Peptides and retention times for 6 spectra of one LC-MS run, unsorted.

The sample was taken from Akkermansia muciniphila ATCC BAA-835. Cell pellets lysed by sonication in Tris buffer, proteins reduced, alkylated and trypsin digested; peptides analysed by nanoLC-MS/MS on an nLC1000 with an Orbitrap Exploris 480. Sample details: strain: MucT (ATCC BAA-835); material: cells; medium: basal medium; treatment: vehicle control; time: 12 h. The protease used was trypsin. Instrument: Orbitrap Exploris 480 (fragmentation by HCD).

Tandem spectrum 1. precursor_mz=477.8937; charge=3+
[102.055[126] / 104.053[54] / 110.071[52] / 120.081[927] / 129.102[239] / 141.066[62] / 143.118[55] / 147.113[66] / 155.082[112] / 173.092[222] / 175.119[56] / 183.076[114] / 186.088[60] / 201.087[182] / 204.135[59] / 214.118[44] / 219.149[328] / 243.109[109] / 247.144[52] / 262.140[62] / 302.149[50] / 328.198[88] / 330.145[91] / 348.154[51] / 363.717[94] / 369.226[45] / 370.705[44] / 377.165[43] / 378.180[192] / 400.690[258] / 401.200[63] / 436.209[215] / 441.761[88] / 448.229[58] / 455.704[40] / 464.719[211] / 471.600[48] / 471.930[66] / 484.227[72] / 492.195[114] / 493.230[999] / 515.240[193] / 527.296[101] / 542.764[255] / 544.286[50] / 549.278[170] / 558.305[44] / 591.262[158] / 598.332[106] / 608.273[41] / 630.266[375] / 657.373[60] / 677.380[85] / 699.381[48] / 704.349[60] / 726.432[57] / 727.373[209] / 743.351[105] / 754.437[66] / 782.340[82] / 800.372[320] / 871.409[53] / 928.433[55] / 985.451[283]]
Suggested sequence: EAFVGGAGIDHC(pam)GK 90%
Peak annotations:
| m/z | ion |
|---|---|
| 102.055 | a1 |
| 110.071 | imm H |
| 120.081 | imm F |
| 129.102 | y1-H2O |
| 147.113 | y1 |
| 173.092 | a2 |
| 183.076 | b2-H2O |
| 186.088 | int. GGA |
| 201.087 | b2 |
| 204.135 | y2 |
| 214.118 | int. VGG |
| 219.149 | int. FV-CO |
| 243.109 | int. GGAG |
| 247.144 | int. FV |
| 330.145 | b3-H2O |
| 348.154 | b3 |
| 378.180 | y3 |
| 400.690 | y7²⁺ |
| 436.209 | y8²⁺ |
| 464.719 | y9²⁺ |
| 484.227 | y10-H2O²⁺ |
| 493.230 | y10²⁺ |
| 515.240 | y4 |
| 542.764 | y11²⁺ |
| 630.266 | y5 |
| 743.351 | y6 |
| 800.372 | y7 |
| 871.409 | y8 |
| 928.433 | y9 |
| 985.451 | y10 |
Eluted at 16.8 min

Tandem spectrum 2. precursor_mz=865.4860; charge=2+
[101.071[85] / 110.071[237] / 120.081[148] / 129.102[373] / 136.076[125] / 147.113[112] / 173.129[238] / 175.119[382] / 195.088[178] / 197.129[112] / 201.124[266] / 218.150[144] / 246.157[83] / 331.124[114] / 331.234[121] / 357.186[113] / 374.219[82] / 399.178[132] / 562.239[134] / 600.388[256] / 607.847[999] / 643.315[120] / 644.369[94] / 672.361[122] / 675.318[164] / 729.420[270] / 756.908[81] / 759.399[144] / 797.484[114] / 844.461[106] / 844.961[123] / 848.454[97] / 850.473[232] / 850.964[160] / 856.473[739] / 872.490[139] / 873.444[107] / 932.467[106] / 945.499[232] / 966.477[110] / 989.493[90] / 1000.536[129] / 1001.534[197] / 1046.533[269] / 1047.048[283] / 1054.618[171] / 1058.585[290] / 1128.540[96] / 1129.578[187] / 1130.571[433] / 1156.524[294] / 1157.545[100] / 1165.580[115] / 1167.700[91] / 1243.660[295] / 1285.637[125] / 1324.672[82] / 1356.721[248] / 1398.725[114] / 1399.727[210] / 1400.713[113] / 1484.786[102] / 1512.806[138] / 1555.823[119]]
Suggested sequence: SILSDRLSEEILQAR 90%
Peak annotations:
| m/z | ion |
|---|---|
| 101.071 | imm Q |
| 173.129 | a2 |
| 175.119 | y1 |
| 201.124 | b2 |
| 246.157 | y2 |
| 357.186 | y3-NH3 |
| 374.219 | y3 |
| 600.388 | y5 |
| 607.847 | y10²⁺ |
| 644.369 | a6 |
| 672.361 | b6 |
| 729.420 | y6 |
| 756.908 | y13-NH3²⁺ |
| 856.473 | precursor-H2O²⁺ |
| 872.490 | b8 |
| 945.499 | y8 |
| 1001.534 | b9 |
| 1058.585 | y9 |
| 1130.571 | b10 |
| 1243.660 | b11 |
| 1356.721 | b12 |
| 1398.725 | y12-H2O |
| 1399.727 | y12-NH3 |
| 1484.786 | b13 |
| 1512.806 | y13-NH3 |
| 1555.823 | b14 |
Eluted at 36.0 min

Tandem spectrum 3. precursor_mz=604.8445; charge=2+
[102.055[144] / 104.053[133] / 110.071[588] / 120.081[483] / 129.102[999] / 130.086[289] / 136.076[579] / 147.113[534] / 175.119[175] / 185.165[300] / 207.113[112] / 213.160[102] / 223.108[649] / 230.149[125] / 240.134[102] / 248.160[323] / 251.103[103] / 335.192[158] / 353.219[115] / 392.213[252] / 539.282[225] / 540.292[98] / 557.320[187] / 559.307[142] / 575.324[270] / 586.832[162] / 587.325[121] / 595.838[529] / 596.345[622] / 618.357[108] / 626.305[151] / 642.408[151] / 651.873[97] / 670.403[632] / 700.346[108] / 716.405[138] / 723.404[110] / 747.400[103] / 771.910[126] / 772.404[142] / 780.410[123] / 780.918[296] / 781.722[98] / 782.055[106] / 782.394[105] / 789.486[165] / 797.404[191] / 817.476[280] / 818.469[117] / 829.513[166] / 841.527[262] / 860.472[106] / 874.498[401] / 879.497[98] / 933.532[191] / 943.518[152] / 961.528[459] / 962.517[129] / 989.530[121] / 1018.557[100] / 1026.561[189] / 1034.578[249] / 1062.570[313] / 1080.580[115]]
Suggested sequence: (+26)-RFGVALFGSTK 85%
Peak annotations:
| m/z | ion |
|---|---|
| 120.081 | imm F |
| 129.102 | y1-H2O |
| 130.086 | y1-NH3 |
| 147.113 | y1 |
| 230.149 | y2-H2O |
| 248.160 | y2 |
| 335.192 | y3 |
| 392.213 | y4 |
| 539.282 | y5 |
| 540.292 | b5-NH3 |
| 557.320 | b5 |
| 595.838 | precursor-H2O²⁺ |
| 596.345 | precursor-H2O²⁺+i |
| 642.408 | a6 |
| 670.403 | b6 |
| 723.404 | y7 |
| 817.476 | b7 |
| 874.498 | b8 |
| 879.497 | y9 |
| 933.532 | a9 |
| 943.518 | b9-H2O |
| 961.528 | b9 |
| 1026.561 | y10 |
| 1034.578 | a10 |
| 1062.570 | b10 |
Eluted at 36.2 min

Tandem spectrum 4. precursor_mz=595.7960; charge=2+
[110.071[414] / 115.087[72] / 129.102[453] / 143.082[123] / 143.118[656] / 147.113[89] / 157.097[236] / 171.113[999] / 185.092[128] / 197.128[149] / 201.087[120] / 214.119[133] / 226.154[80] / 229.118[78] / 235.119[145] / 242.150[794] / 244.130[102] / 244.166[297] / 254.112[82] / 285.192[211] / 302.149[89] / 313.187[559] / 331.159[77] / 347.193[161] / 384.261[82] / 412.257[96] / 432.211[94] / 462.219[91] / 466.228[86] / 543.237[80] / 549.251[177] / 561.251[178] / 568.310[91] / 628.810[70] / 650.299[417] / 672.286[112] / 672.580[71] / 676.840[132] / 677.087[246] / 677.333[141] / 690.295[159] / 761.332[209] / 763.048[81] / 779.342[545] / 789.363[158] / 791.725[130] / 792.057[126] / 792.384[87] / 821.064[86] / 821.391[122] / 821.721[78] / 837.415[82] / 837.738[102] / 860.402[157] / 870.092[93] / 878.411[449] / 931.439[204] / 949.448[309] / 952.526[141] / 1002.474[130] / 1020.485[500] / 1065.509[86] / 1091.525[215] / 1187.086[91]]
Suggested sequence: VAAAVETSDKEA 99%
Peak annotations:
| m/z | ion |
|---|---|
| 115.087 | int. AA-CO |
| 143.082 | int. AA |
| 143.118 | a2 |
| 171.113 | b2 |
| 201.087 | y2-H2O |
| 214.119 | int. AAA |
| 229.118 | int. VE |
| 242.150 | b3 |
| 244.130 | int. DK |
| 285.192 | a4 |
| 313.187 | b4 |
| 331.159 | int. SDK |
| 347.193 | y3 |
| 384.261 | a5 |
| 412.257 | b5 |
| 432.211 | int. TSDK |
| 462.219 | y4 |
| 549.251 | y5 |
| 650.299 | y6 |
| 761.332 | y7-H2O |
| 779.342 | y7 |
| 860.402 | y8-H2O |
| 878.411 | y8 |
| 931.439 | y9-H2O |
| 949.448 | y9 |
| 1002.474 | y10-H2O |
| 1020.485 | y10 |
| 1091.525 | y11 |
Eluted at 9.8 min

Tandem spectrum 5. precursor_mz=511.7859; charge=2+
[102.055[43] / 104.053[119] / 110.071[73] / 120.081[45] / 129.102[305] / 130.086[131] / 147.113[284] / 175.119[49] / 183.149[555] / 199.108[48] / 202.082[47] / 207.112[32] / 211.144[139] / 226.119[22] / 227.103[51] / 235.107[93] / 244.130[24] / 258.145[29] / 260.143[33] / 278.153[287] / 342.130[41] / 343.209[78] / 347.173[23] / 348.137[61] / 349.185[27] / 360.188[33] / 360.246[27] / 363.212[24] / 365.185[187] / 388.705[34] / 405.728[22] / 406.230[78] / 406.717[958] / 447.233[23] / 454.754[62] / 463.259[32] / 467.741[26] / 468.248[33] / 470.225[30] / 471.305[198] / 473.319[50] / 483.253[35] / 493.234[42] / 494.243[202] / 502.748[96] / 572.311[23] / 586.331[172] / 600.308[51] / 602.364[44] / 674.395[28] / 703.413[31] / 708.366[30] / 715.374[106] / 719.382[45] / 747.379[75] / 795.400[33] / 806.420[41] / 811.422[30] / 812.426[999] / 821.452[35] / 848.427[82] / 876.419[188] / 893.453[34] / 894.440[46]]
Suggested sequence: PIPEDKPAR 99%
Peak annotations:
| m/z | ion |
|---|---|
| 102.055 | imm E |
| 175.119 | y1 |
| 183.149 | a2 |
| 199.108 | int. PE-CO |
| 211.144 | b2 |
| 227.103 | int. PE |
| 244.130 | int. DK |
| 342.130 | int. PED |
| 343.209 | y3 |
| 349.185 | y6-H2O²⁺ |
| 406.717 | y7²⁺ |
| 463.259 | y8²⁺ |
| 470.225 | int. PEDK |
| 471.305 | y4 |
| 586.331 | y5 |
| 715.374 | y6 |
| 795.400 | y7-NH3 |
| 812.426 | y7 |
Eluted at 11.6 min

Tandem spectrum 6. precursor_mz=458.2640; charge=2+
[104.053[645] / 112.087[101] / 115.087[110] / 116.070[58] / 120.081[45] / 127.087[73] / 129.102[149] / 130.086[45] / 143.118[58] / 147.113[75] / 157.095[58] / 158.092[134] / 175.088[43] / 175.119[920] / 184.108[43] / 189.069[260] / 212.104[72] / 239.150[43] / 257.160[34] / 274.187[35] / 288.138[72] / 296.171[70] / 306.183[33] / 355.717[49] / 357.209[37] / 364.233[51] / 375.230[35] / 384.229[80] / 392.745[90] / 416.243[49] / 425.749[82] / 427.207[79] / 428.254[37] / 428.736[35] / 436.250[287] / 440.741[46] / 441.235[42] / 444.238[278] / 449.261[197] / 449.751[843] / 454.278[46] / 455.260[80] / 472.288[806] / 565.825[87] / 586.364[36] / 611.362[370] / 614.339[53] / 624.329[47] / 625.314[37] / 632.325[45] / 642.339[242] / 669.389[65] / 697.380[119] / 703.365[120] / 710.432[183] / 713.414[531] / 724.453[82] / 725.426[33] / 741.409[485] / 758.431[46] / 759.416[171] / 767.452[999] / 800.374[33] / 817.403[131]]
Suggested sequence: MGVRPTVR 99%
Peak annotations:
| m/z | ion |
|---|---|
| 104.053 | imm M |
| 112.087 | imm R-NH3 |
| 158.092 | y1-NH3 |
| 175.119 | y1 |
| 189.069 | b2 |
| 257.160 | y2-NH3 |
| 274.187 | y2 |
| 288.138 | b3 |
| 306.183 | y5-NH3²⁺ |
| 355.717 | y6-NH3²⁺ |
| 364.233 | y6²⁺ |
| 375.230 | y3 |
| 384.229 | y7-NH3²⁺ |
| 392.745 | y7²⁺ |
| 416.243 | a4 |
| 427.207 | b4-NH3 |
| 444.238 | b4 |
| 449.261 | precursor-H2O²⁺ |
| 449.751 | precursor-NH3²⁺ |
| 454.278 | y4-H2O |
| 455.260 | y4-NH3 |
| 472.288 | y4 |
| 611.362 | y5-NH3 |
| 614.339 | a6 |
| 624.329 | b6-H2O |
| 625.314 | b6-NH3 |
| 642.339 | b6 |
| 710.432 | y6-NH3 |
| 713.414 | a7 |
| 741.409 | b7 |
| 767.452 | y7-NH3 |
Eluted at 18.8 min